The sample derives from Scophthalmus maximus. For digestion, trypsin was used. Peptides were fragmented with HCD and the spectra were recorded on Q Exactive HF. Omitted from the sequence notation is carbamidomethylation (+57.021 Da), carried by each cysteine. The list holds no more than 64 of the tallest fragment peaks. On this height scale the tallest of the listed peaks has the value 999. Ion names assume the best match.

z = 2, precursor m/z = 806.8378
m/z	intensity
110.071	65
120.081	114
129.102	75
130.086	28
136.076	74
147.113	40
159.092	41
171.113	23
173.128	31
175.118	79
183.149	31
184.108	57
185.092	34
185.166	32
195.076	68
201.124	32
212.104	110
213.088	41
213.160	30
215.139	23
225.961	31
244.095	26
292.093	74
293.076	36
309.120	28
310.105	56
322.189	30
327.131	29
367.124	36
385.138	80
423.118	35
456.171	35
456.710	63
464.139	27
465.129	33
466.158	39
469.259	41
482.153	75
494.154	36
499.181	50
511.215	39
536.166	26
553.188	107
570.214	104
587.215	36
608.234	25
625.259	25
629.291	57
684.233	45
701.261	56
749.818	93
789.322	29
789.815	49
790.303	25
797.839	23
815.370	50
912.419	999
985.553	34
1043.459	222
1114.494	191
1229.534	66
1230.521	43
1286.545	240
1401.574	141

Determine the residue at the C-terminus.
It is arginine (R).

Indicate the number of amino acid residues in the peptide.
Residues: 13.

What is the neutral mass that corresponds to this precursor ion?
(m/z − 1.00728) × 2 = 1611.661 Da.

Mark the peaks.
175.118: y1 +R, 322.189: y2 +F, 469.259: y3 +F, 629.291: y4 +C, 815.370: y5 +W, 912.419: y6 +P, 456.710: y6(2+), 1043.459: y7 +M, 1114.494: y8 +A, 1229.534: y9 +D, 1286.545: y10 +G, 1401.574: y11 +D, 749.818: y12(2+) +P, 212.104: b2 +NP, 327.131: b3 +D, 499.181: b5 +GD, 570.214: b6 +A, 701.261: b7 +M, 195.076: b2-17, 309.120: b3-18, 310.105: b3-17, 367.124: b4-17, 482.153: b5-17, 553.188: b6-17, 684.233: b7-17, 184.108: a2, 797.839: precursor-18(2+), 185.092: int PD-28, 213.088: int PD, 244.095: int GDA, 385.138: int PDGD, 456.171: int PDGDA, 587.215: int PDGDAM, 120.081: immonium F, 159.092: immonium W

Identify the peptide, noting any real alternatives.
NPDGDAMPWCFFR, confident

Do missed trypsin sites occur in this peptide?
None.

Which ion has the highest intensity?
That's y6 at m/z 912.419, in other words the last 6 residues (PWCFFR), charge 1+.

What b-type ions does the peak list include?
b2, b3, b5, b6 and b7.

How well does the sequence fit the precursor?
From the calculated m/z, 806.8372, an error of +0.7 ppm follows.